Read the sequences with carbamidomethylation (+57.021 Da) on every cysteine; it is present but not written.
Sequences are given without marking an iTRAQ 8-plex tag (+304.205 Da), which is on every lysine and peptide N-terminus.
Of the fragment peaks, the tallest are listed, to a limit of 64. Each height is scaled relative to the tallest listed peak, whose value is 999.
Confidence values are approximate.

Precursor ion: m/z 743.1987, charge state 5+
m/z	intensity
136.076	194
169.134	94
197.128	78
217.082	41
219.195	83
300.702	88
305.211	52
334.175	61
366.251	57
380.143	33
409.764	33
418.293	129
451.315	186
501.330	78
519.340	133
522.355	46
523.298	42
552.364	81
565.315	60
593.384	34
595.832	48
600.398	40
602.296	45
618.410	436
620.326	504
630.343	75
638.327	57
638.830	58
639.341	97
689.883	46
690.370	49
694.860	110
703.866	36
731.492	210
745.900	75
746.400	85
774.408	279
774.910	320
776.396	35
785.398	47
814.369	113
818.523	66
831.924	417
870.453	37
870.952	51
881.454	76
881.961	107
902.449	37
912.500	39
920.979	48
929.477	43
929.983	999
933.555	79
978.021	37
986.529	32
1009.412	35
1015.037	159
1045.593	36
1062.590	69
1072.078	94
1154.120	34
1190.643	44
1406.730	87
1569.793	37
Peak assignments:
602.296 y4
814.369 y6 +PD
745.900 y9++ +PFK
774.408 y10++ +G
831.924 y11++ +N(deam)
881.454 y12++ +V
929.983 y13++ +P
620.326 y13+++
986.529 y14++ +I
1015.037 y15++ +G
418.293 b1 +L
519.340 b2 +T
618.410 b3 +V
731.492 b4 +L
818.523 b5 +S
933.555 b6 +D
1062.590 b7 +E
1190.643 b8 +Q
1406.730 b10 +SE
1569.793 b11 +Y
920.979 y13-H2O++
978.021 y14-NH3++
501.330 b2-H2O
600.398 b3-H2O
169.134 PV-CO internal
197.128 PV internal
217.082 SE internal
334.175 YIG internal
380.143 SEY internal
136.076 immonium Y
305.211 intact tag
746.400 y9++ isotope
774.910 y10++ isotope
881.961 y12++ isotope
Best hit: LTVLSDEQSEYIGIPVN(deam)GPFKPDTYRY via the M+1 peak
Posterior probability: 90%
Chemical formula: C156[13C]14H260N38[15N]2O52
Organism: Phaeodactylum tricornutum
Observed mass: 3710.957 Da (M+1 peak)

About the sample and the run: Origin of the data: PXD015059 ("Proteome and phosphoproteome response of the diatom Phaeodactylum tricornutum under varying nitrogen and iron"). Sample: Phaeodactylum tricornutum. Experimental condition: material: cells. The proteins underwent trypsin digestion. Acquisition was done on LTQ Orbitrap Velos.